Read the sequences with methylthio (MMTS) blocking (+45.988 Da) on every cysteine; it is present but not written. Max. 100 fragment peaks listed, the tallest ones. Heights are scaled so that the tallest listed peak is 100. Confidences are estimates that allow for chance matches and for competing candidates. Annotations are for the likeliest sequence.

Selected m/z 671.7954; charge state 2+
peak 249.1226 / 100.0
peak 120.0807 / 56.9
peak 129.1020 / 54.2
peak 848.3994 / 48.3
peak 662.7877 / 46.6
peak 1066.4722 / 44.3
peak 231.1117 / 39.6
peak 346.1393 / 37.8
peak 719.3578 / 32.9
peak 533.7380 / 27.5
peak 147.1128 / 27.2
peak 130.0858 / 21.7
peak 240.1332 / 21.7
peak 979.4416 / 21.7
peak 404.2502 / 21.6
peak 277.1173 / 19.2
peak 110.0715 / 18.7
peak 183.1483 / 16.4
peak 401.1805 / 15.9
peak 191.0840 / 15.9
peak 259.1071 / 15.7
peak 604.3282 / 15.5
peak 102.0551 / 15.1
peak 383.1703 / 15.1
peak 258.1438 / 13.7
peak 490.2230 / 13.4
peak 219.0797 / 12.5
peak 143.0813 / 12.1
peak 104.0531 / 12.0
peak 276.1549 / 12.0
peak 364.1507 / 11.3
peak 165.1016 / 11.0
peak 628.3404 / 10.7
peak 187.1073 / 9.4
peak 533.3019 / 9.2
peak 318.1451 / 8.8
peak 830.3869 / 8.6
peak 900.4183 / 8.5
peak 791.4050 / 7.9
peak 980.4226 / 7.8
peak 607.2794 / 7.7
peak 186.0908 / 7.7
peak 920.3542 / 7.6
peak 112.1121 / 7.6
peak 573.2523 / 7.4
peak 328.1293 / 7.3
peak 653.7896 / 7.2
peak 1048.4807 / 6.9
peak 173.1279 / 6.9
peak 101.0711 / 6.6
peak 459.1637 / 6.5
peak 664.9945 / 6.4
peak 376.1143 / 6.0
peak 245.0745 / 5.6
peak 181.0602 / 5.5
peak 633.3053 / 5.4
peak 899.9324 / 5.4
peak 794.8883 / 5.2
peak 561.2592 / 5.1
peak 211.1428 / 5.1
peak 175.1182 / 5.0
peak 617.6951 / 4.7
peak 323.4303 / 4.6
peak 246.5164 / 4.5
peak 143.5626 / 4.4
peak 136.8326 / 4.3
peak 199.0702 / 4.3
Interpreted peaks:
- 147.1128: y1
- 276.1549: y2
- 404.2502: y3
- 604.3282: y5
- 719.3578: y6
- 848.3994: y7
- 979.4416: y8
- 490.2230: y8++
- 1066.4722: y9
- 533.7380: y9++
- 607.2794: y10++
- 277.1173: b2
- 364.1507: b3
- 129.1020: y1-H2O
- 130.0858: y1-NH3
- 258.1438: y2-H2O
- 830.3869: y7-H2O
- 259.1071: b2-H2O
- 346.1393: b3-H2O
- 102.0551: a1
- 249.1226: a2
- 662.7877: precursor-H2O++
- 191.0840: int(SM-CO)
- 219.0797: int(SM)
- 245.0745: int(ED)
- 376.1143: int(MED)
- 104.0531: immonium M
- 120.0807: immonium F
Candidates:
  EFSMEDAEKEK (prob. 0.99)
Molecular formula: C56H87N13O23S
Error: +0.3 ppm
Explained intensity: 67%
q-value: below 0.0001
Source protein: Skin secretory protein xP2-like isoform X1 (LOC103514141, A0A1S3D9I6)
Protein's organism: Diaphorina citri
Order not shown by the fragments: A7-E8

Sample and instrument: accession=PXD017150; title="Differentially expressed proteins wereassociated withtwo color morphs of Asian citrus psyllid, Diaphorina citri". Sample origin: Diaphorina citri. Digestion of the proteins employed trypsin. Instrument | Q Exactive.